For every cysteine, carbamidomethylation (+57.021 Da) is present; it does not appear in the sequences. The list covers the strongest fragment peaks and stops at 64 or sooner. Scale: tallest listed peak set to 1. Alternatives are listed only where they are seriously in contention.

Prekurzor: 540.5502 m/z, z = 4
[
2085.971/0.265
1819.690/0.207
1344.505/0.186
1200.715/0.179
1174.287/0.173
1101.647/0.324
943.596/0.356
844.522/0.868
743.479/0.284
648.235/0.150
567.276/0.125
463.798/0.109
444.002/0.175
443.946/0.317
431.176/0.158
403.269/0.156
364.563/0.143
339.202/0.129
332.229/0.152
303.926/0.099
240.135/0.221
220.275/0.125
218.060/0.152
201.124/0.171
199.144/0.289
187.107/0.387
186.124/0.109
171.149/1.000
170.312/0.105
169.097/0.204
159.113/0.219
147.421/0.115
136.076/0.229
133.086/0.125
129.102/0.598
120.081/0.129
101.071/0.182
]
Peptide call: GCSVEDIVVVSAVTLVQAGKK (good, 90%)
Modified residues: only the fixed ones | Intensity explained: 40% | Cleavages seen: 9 of 20 | From protein: Phosphate acetyltransferase (pta, A0A0B7GS72) | Location: 315-335 | Measured neutral mass: 2158.172 Da
Marked peaks: y8 844.522; y1-H2O 129.102; y9 943.596; y11 1101.647; y7 743.479; imm Q 101.071; y12 1200.715; int(SVED) 431.176; y4 403.269; b2 218.060; y3 332.229; b6 648.235

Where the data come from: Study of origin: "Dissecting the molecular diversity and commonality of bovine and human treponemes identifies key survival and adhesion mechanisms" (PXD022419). Conditions of this sample: material: cell pellet. Protease used: trypsin. The instrument used was Q Exactive.